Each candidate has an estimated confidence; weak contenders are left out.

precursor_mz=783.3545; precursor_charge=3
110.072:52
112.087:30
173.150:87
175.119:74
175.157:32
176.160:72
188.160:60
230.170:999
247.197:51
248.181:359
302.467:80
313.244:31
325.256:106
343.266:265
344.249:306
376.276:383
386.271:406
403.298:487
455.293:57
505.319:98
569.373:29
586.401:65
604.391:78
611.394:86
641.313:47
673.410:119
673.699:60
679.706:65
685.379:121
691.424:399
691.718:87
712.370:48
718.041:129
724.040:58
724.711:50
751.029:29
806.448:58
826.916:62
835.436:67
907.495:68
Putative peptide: [+229.1629]-RS[+79.9663]RS[+79.9663]GS[+79.9663]QGRTDSVEK[+229.1629] - 0.75; alternatively [+229.1629]-RS[+79.9663]RS[+79.9663]GSQGRT[+79.9663]DSVEK[+229.1629] - 0.15; alternatively [+229.1629]-RS[+79.9663]RSGS[+79.9663]QGRT[+79.9663]DSVEK[+229.1629] - 0.05
The site of the modification is ambiguous.
Species: Homo sapiens | Measured neutral mass: 2347.042 Da
Fragment assignments, assuming the first:
110.072:52 [?]
112.087:30 [imm(R-NH3)]
173.150:87 [?]
175.119:74 [?]
175.157:32 [?]
176.160:72 [?]
188.160:60 [?]
230.170:999 [cleaved tag]
247.197:51 [?]
248.181:359 [?]
302.467:80 [?]
313.244:31 [?]
325.256:106 [?]
343.266:265 [?]
344.249:306 [?]
376.276:383 [y1+]
386.271:406 [b1+]
403.298:487 [?]
455.293:57 [b2-H3PO4+]
505.319:98 [y2+]
569.373:29 [?]
586.401:65 [?]
604.391:78 [y3+]
611.394:86 [b3-H3PO4+]
641.313:47 [?]
673.410:119 [y4-H2O+]
673.699:60 [?]
679.706:65 [?]
685.379:121 [?]
691.424:399 [y4+]
691.718:87 [?]
712.370:48 [?]
718.041:129 [?]
724.040:58 [?]
724.711:50 [?]
751.029:29 [?]
806.448:58 [y5+]
826.916:62 [?]
835.436:67 [?]
907.495:68 [y6+]

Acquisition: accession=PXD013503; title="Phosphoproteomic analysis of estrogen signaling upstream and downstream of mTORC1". Sampled organism(s): Homo sapiens. Which instrument? Q Exactive.